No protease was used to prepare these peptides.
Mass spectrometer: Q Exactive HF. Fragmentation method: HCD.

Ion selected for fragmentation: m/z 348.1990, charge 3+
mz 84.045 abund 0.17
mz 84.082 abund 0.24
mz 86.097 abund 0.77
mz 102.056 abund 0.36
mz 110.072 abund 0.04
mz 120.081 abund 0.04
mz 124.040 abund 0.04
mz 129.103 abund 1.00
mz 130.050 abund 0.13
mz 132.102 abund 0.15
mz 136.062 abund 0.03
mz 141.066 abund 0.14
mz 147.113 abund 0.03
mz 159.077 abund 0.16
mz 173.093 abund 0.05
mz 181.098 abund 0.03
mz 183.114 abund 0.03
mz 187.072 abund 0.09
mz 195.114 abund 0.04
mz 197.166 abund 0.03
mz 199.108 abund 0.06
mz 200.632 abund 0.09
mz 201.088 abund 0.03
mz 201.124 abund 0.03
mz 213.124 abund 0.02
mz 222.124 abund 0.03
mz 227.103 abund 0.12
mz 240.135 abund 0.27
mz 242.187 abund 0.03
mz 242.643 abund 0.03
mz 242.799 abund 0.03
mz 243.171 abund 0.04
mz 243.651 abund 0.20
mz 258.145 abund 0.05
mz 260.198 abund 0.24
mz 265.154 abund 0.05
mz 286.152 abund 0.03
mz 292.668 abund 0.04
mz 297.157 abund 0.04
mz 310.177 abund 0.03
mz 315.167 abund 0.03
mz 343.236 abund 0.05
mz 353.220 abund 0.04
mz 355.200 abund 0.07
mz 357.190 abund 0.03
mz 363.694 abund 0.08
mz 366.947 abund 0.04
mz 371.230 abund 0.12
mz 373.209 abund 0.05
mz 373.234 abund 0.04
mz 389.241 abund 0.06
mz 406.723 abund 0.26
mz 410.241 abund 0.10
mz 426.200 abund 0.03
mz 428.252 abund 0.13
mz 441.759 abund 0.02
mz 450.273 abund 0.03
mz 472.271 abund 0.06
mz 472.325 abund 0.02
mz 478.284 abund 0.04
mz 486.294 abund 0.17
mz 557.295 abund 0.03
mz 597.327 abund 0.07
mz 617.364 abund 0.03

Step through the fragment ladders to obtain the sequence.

The precursor is at m/z 348.1990, its charge is 3+, and its neutral mass is 1041.575 Da.

y ions: C-terminus first, starting mass water plus a proton (19.018):
y1 132.102: +113.084 = L/I
y2 260.198: +128.096 = K
y3 389.241: +129.043 = E
y4 486.294: +97.053 = P
Mass difference, last y ion to MH+: 556.29 = a stretch that the mass alone does not identify

b ladder as read from the N-terminus, with a proton (1.007) as the base:
b ion 187.072: +186.065 = a gap that may be W, or A + D, or E + G (this step gives no order)
b ion 315.167: +128.095 = K
b ion 428.252: +113.085 = L/I
b ion 557.295: +129.043 = E

Result: [gap 186.065]KLEPEKL, incomplete where a mass is shown. Mass does not tell L from I, so L stands for either.

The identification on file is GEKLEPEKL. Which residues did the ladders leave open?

186.065 Da is GE, whose residues add up to 186.064.
Calculated mass 1041.571 Da; observed 1041.575 Da.

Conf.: almost certain
Peak annotations:
84.05 immonium E-H2O
84.08 immonium K-NH3
86.10 immonium L/I
102.06 immonium E
132.10 y1
159.08 a2
187.07 b2
242.19 y2-H2O
243.17 y2-NH3
243.65 y4++
260.20 y2
297.16 b3-H2O
315.17 b3
355.20 internal-PEK
371.23 y3-H2O
389.24 y3
410.24 b4-H2O
428.25 b4
486.29 y4
557.30 b5
597.33 y5-H2O